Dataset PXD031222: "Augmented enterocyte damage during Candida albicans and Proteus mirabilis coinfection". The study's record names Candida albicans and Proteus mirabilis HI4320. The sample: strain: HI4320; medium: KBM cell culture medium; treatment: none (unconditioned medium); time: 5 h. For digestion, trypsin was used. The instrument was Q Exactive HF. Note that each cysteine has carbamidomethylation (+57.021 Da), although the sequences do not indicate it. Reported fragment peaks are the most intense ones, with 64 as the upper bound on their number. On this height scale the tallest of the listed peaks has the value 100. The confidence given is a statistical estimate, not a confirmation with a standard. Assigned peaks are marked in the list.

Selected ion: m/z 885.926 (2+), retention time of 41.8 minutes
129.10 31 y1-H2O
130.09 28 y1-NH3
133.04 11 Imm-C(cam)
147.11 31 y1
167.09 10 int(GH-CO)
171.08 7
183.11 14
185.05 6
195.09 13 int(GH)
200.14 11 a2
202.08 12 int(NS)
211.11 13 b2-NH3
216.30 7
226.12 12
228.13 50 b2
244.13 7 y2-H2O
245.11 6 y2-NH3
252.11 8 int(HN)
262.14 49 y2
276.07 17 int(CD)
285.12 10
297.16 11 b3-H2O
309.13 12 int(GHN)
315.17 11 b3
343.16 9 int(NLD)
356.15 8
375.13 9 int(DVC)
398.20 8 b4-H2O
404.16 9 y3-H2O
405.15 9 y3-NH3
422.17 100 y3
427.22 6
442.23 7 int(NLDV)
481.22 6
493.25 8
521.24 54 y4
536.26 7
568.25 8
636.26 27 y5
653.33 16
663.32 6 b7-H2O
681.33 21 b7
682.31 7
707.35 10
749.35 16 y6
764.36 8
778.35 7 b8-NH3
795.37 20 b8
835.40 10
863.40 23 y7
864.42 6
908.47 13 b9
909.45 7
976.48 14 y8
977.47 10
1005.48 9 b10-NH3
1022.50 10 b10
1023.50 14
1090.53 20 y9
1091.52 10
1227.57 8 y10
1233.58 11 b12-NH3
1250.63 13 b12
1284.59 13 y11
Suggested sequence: INSTAGHNLNLDVCDK
Estimated confidence: 99%
Calculated monoisotopic mass: 1769.8366 Da
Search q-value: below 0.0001
Source protein: Large ribosomal subunit protein bL31 (rpmE, B4F176)
Location: 24-39
Taxon: Proteus mirabilis
Neutral mass: 1769.837 Da
Order not shown by the fragments: I1-N2, T4-A5